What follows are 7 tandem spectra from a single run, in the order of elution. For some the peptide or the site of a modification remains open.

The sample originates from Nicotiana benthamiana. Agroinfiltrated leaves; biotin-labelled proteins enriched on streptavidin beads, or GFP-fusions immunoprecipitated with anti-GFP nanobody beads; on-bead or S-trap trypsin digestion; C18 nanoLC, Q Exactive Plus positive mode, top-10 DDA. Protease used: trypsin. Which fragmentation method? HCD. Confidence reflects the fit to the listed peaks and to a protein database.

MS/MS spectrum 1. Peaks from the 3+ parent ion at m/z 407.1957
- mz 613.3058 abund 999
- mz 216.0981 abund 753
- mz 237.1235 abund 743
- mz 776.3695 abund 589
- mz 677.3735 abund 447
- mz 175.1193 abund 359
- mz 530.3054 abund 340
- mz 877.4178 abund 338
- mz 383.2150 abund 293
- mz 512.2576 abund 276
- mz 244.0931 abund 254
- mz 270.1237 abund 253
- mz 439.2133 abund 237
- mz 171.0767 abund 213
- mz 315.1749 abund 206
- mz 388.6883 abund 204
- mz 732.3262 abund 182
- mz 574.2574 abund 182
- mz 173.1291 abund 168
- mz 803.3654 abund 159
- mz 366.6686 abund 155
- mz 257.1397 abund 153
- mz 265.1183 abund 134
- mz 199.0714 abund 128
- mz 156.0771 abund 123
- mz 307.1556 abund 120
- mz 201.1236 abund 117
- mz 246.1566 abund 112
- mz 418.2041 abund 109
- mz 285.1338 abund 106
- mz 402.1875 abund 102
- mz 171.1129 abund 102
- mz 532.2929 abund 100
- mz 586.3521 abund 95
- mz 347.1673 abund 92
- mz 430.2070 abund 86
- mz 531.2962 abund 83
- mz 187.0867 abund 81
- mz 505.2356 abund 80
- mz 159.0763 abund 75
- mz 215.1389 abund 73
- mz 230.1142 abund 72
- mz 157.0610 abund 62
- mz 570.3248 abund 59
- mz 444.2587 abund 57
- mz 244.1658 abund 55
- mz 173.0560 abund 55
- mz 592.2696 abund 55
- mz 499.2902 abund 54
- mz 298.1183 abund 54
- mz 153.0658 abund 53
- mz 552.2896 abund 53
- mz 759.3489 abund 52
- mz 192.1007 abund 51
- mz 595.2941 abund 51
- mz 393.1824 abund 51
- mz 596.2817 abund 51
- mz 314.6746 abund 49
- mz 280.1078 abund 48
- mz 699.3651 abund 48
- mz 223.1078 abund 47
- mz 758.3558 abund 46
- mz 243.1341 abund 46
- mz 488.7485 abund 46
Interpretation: (+57.02)-DAVTYTEHAR
Confidence: good
Modifications: carbamidomethylation on the N-terminus | Share of listed intensity explained: 58% | Cleavages seen: 9 of 9
Interpreted peaks: 175.12 -> y1+, 246.16 -> y2+, 383.22 -> y3+, 512.26 -> y4+, 613.31 -> y5+, 307.16 -> y5++, 776.37 -> y6+, 388.69 -> y6++, 877.42 -> y7+, 439.21 -> y7++, 488.75 -> y8++, 173.06 -> b1+, 244.09 -> b2+, 595.29 -> y5-H2O+, 596.28 -> y5-NH3+, 758.36 -> y6-H2O+, 759.35 -> y6-NH3+, 430.21 -> y7-H2O++, 216.10 -> a2+, 171.11 -> int AV, 173.13 -> int VT-CO, 201.12 -> int VT, 237.12 -> int TY-CO, 265.12 -> int TY

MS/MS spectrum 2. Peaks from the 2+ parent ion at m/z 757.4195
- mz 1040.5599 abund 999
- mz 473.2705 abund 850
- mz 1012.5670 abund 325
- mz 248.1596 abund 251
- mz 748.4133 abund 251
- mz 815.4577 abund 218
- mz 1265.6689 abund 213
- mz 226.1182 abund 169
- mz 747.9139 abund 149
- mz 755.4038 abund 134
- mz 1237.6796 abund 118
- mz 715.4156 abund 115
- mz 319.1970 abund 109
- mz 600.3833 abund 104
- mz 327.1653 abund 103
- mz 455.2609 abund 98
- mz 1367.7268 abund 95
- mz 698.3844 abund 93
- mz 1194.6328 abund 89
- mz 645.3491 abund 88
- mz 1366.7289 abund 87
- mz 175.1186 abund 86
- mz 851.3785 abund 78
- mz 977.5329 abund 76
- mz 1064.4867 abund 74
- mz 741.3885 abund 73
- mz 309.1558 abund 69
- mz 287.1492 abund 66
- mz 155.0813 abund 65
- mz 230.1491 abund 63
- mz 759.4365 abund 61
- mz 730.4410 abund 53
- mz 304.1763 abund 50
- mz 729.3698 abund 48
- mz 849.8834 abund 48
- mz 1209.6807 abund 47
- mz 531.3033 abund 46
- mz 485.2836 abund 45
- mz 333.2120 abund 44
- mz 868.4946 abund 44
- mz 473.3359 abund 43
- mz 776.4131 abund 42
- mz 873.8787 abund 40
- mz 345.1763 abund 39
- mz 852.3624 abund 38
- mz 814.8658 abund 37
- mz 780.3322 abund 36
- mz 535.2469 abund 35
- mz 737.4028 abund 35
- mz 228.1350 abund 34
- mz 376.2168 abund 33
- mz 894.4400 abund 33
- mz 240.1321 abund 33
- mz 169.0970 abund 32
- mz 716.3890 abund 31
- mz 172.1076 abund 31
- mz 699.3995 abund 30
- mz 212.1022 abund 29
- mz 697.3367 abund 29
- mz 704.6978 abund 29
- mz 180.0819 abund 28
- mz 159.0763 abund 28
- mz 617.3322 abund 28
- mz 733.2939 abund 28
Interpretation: FRLNNLGPQPGATK at M+1
Confidence: firm
Modifications: none | Share of listed intensity explained: 74% | Cleavages seen: 10 of 13
Interpreted peaks: 248.16 -> y2+, 319.20 -> y3+, 376.22 -> y4+, 473.27 -> y5+, 698.38 -> y7+, 755.40 -> y8+, 868.49 -> y9+, 304.18 -> b2+, 531.30 -> b4+, 645.35 -> b5+, 815.46 -> b7+, 1040.56 -> b9+, 1194.63 -> b11+, 1265.67 -> b12+, 1366.73 -> b13+, 230.15 -> y2-H2O+, 455.26 -> y5-H2O+, 737.40 -> y8-H2O+, 287.15 -> b2-NH3+, 1012.57 -> a9+, 1237.68 -> a12+, 747.91 -> precursor-H2O++, 748.41 -> precursor-NH3++, 155.08 -> int GP, 226.12 -> int PQ, 228.14 -> int LN, 327.17 -> int PGAT, 1367.73 -> b13+ isotope

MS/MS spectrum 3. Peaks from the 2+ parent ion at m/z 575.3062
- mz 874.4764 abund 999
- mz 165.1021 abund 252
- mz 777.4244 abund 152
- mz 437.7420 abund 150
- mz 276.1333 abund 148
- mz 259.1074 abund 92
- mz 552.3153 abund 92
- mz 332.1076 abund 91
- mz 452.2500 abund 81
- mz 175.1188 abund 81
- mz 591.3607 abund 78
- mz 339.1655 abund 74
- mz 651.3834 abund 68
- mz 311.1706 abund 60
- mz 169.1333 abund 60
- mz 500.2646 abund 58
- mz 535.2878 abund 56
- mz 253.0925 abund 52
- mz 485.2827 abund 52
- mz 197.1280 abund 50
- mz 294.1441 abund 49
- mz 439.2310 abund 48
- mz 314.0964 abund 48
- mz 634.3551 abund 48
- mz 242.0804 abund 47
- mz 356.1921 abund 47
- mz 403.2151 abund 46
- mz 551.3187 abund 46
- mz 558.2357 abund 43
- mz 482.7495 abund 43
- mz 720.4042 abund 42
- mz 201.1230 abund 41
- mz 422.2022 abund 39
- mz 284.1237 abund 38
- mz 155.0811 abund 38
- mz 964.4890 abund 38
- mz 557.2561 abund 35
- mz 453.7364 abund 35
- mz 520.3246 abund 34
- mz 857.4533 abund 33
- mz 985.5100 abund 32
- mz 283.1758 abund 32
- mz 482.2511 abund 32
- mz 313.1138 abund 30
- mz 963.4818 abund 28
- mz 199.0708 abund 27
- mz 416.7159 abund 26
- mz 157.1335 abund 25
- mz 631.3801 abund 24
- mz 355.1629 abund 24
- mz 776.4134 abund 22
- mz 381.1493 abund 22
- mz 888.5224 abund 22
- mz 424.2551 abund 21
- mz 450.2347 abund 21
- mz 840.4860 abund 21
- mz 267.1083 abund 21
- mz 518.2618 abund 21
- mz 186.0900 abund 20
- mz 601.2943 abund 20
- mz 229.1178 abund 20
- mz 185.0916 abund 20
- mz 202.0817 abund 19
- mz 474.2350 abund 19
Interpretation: FQPGEAFVVR
Confidence: firm
Modifications: none | Share of listed intensity explained: 47% | Cleavages seen: 6 of 9 | Termini: one end was not made by the enzyme
Interpreted peaks: 175.12 -> y1+, 520.32 -> y4+, 591.36 -> y5+, 720.40 -> y6+, 777.42 -> y7+, 874.48 -> y8+, 437.74 -> y8++, 276.13 -> b2+, 857.45 -> y8-NH3+, 985.51 -> y9-NH3+, 259.11 -> b2-NH3+, 155.08 -> int PG, 284.12 -> int PGE, 355.16 -> int PGEA, 601.29 -> int PGEAFV

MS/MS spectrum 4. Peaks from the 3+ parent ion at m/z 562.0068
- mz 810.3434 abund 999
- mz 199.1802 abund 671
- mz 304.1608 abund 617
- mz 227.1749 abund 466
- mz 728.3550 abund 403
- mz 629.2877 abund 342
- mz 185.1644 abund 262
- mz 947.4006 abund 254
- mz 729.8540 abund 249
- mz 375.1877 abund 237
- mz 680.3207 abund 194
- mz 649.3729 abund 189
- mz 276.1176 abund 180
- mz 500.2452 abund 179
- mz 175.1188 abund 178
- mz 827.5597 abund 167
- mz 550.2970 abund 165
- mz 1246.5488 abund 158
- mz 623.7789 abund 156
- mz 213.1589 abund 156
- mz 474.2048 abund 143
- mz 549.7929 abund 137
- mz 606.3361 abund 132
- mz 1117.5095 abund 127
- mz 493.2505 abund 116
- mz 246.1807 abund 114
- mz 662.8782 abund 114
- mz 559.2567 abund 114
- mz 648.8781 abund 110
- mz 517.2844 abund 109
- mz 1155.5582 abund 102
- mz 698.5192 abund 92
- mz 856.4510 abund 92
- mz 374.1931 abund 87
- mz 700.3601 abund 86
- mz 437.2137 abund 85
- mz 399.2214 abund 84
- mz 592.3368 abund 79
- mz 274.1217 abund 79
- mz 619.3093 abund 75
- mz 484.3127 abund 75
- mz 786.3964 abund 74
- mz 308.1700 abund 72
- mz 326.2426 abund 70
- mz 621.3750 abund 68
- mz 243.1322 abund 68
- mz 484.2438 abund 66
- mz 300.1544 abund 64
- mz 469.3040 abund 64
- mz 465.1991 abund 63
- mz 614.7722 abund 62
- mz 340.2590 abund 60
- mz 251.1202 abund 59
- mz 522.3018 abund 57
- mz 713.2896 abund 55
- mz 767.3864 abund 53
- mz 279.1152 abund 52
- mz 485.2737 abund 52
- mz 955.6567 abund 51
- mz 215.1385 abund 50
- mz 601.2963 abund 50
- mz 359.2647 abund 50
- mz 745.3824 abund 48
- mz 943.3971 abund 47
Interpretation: REVDEVKELIIIVK at M+1
Confidence: firm
Modifications: none | Share of listed intensity explained: 27% | Cleavages seen: 9 of 13
Interpreted peaks: 246.18 -> y2+, 359.26 -> y3+, 698.52 -> y6+, 827.56 -> y7+, 955.66 -> y8+, 500.25 -> b4+, 629.29 -> b5+, 728.36 -> b6+, 856.45 -> b7+, 493.25 -> b8++, 549.79 -> b9++, 606.34 -> b10++, 662.88 -> b11++, 484.24 -> b8-H2O++, 601.30 -> a5+, 700.36 -> a6+, 326.24 -> int IIV, 340.26 -> int LII, 469.30 -> int ELII, 484.31 -> int KELI, 550.30 -> b9++ isotope

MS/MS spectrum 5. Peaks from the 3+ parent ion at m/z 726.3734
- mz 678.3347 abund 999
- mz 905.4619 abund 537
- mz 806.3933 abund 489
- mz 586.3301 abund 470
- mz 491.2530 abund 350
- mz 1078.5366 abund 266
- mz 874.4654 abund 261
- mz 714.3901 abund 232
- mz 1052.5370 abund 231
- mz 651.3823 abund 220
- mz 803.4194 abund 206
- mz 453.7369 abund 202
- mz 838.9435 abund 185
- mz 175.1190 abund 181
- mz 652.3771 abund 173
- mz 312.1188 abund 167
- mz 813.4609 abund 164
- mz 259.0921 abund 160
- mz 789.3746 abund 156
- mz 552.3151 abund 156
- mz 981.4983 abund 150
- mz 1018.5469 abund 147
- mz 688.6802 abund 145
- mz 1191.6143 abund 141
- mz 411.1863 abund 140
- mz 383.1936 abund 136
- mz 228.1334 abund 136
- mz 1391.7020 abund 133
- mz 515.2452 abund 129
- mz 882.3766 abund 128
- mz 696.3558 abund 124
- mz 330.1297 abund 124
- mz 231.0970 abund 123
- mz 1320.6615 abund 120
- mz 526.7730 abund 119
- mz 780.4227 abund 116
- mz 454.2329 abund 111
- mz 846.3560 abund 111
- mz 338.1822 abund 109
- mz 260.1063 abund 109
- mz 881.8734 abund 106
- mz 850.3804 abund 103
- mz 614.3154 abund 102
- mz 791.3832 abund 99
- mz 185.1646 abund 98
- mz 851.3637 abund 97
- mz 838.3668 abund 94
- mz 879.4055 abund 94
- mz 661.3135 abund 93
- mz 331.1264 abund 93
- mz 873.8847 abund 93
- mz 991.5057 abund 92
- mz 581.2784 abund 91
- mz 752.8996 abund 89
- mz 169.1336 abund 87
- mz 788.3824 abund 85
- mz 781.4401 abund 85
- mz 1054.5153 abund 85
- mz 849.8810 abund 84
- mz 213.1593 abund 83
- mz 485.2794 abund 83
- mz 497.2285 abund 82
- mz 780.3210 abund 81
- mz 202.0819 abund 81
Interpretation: EEAVAATLAEISSLKEDNSAK at M+1
Confidence: firm
Modifications: none | Share of listed intensity explained: 23% | Cleavages seen: 12 of 20
Interpreted peaks: 791.38 -> y7+, 991.51 -> y9+, 1078.54 -> y10+, 1191.61 -> y11+, 1320.66 -> y12+, 1391.70 -> y13+, 696.36 -> y13++, 752.90 -> y14++, 803.42 -> y15++, 838.94 -> y16++, 874.47 -> y17++, 259.09 -> b2+, 330.13 -> b3+, 312.12 -> b3-H2O+, 411.19 -> b4-H2O+, 231.10 -> a2+

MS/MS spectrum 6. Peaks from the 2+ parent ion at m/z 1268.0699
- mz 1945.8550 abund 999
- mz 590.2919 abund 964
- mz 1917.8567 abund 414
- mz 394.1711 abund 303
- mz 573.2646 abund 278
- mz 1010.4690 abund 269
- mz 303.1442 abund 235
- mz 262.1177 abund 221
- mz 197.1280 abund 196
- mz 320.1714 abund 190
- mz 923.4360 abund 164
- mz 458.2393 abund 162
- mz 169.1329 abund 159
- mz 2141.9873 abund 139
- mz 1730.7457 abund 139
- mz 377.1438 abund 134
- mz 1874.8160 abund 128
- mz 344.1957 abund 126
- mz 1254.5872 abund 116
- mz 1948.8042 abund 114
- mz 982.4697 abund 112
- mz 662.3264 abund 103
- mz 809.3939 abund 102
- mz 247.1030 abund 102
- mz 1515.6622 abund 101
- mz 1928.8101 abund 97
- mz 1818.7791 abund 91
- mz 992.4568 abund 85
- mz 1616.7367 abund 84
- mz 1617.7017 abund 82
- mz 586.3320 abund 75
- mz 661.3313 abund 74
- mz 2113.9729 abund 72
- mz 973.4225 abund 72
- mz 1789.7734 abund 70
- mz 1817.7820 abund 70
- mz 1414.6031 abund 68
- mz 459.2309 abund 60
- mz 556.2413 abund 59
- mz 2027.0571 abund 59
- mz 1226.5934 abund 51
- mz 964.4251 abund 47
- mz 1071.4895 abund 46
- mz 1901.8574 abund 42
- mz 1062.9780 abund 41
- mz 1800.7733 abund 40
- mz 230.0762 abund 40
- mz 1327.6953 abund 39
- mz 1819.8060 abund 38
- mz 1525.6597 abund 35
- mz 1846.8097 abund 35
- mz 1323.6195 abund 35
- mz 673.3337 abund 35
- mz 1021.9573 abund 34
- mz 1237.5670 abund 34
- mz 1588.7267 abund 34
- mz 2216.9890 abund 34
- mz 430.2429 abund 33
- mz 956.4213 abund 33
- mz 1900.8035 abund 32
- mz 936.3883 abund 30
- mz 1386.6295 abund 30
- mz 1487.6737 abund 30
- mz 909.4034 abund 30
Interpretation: YRPSSAFNSPFC(+57.02)TTNSGAPVFNN
Confidence: firm
Modifications: carbamidomethylation on C12 | Share of listed intensity explained: 89% | Cleavages seen: 16 of 22 | Termini: one end was not made by the enzyme
Interpreted peaks: 247.10 -> y2+, 394.17 -> y3+, 590.29 -> y5+, 661.33 -> y6+, 1525.66 -> y14+, 320.17 -> b2+, 662.33 -> b6+, 809.39 -> b7+, 923.44 -> b8+, 1010.47 -> b9+, 1254.59 -> b11+, 1414.60 -> b12+, 1515.66 -> b13+, 1616.74 -> b14+, 1730.75 -> b15+, 1817.78 -> b16+, 909.40 -> b16++, 1874.82 -> b17+, 1945.86 -> b18+, 973.42 -> b18++, 1021.96 -> b19++, 2141.99 -> b20+, 1071.49 -> b20++, 230.08 -> y2-NH3+, 377.14 -> y3-NH3+, 573.26 -> y5-NH3+, 303.14 -> b2-NH3+, 992.46 -> b9-H2O+, 1237.57 -> b11-NH3+, 1800.77 -> b16-NH3+, 1928.81 -> b18-NH3+, 964.43 -> b18-H2O++, 1062.98 -> b20-NH3++, 982.47 -> a9+, 1226.59 -> a11+, 1386.63 -> a12+, 1487.67 -> a13+, 1588.73 -> a14+, 1846.81 -> a17+, 1917.86 -> a18+, 2113.97 -> a20+, 169.13 -> int PV-CO, 197.13 -> int PV, 262.12 -> int FN, 344.20 -> int PVF, 458.24 -> int PVFN, 1818.78 -> b16+ isotope

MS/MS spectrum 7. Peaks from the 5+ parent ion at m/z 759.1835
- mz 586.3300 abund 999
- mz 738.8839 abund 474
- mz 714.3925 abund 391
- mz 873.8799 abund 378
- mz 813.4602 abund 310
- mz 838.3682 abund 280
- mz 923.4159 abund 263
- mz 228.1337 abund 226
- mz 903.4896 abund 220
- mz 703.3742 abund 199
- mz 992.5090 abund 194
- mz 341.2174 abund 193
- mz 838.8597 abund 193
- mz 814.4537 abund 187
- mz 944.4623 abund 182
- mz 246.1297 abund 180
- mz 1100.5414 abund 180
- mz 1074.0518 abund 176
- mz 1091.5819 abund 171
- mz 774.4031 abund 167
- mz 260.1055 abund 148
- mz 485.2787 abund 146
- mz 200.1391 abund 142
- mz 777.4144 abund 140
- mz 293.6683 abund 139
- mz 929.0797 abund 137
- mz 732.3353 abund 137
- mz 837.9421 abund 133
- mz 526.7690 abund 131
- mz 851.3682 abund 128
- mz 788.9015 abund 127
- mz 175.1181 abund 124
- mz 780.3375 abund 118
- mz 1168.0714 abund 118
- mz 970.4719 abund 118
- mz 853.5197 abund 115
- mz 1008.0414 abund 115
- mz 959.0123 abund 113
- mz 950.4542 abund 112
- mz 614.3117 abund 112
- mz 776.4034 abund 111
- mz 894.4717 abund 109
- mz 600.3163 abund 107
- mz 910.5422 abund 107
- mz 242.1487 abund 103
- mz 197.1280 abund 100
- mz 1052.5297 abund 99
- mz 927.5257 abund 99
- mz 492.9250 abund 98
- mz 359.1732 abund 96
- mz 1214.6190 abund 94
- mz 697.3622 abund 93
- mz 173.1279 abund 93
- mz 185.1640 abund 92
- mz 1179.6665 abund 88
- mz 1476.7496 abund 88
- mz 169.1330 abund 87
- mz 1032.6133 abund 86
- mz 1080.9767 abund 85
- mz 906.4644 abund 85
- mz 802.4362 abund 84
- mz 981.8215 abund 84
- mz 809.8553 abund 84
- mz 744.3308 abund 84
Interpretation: GAASFTSQVIIMNHPGQIGN(+0.98)GYAPVLDC(+57.02)HTSHIAVK
Confidence: tentative
Alternative assignments: GAASFTSQVIIMNHPGQIGNGYAPVLDC(+57.02)HTSHIAVK at M+1 (speculative)
Either deamidation, or the instrument picked a heavier isotope.
Interpreted peaks for the leading candidate: 1052.53 -> y9+, 526.77 -> y9++, 1476.75 -> y13+, 738.88 -> y13++, 492.93 -> y13+++, 774.40 -> y14++, 970.47 -> y18++, 1168.07 -> y22++, 981.82 -> y27+++, 732.34 -> b8-H2O+